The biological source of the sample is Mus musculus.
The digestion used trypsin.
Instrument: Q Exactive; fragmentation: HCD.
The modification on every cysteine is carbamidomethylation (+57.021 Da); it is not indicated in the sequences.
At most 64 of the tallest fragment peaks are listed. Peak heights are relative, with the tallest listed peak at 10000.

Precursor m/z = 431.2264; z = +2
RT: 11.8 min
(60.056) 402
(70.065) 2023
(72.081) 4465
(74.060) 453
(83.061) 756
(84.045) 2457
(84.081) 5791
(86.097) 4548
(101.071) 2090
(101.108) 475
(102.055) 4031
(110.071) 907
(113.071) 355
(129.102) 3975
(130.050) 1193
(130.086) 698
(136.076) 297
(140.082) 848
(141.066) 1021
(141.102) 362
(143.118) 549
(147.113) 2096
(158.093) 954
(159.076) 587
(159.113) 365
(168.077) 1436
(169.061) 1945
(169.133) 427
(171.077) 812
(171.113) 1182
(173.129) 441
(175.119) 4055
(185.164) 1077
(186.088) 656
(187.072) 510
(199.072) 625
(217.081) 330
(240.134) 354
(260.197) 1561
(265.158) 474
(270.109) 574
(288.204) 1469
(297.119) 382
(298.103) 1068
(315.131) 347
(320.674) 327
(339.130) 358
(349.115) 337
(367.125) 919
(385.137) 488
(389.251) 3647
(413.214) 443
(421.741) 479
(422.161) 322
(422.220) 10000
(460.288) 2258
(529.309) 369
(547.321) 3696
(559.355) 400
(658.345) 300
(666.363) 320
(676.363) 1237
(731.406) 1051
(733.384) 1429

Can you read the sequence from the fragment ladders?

Precursor record: m/z 431.2264 | charge 2+ | neutral mass 860.438 Da.

y-ion series, C-terminus onward, starting at 19.018 (water plus a proton):
y1 175.119: +156.101 = R
y2 288.204: +113.085 = L/I
y3 389.251: +101.047 = T
y4 460.288: +71.037 = A
y5 547.321: +87.033 = S
y6 676.363: +129.042 = E
y7 733.384: +57.021 = G
The whole peptide (MH+) lies 128.06 above the last y ion, matching Q

b series, N-terminal end first, starting from the mass of a proton (1.007):
b2 186.088: +185.081 = a gap that fits A + N, or G + Q (order open)
b3 315.131: +129.043 = E

QGESATLR matches; calculated mass 860.435 Da. The masses do not tell L from I, so that choice is not read from the ladders.

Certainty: almost certain, 99%
Annotated peaks: 74.060 immonium T, 84.045 immonium E-H2O, 86.097 immonium L/I, 101.071 a1+, 102.055 immonium E, 141.066 internal SA-H2O, 158.093 a2+, 159.076 internal SA, 168.077 b2-H2O+, 169.061 b2-NH3+, 175.119 y1+, 186.088 b2+, 187.072 internal GE, 199.072 internal ES-H2O, 217.081 internal ES, 265.158 y5-H2O++, 288.204 y2+, 297.119 b3-H2O+, 298.103 b3-NH3+, 315.131 b3+, 385.137 b4-NH3+, 389.251 y3+, 422.220 precursor-H2O++, 460.288 y4+, 529.309 y5-H2O+, 547.321 y5+, 676.363 y6+, 733.384 y7+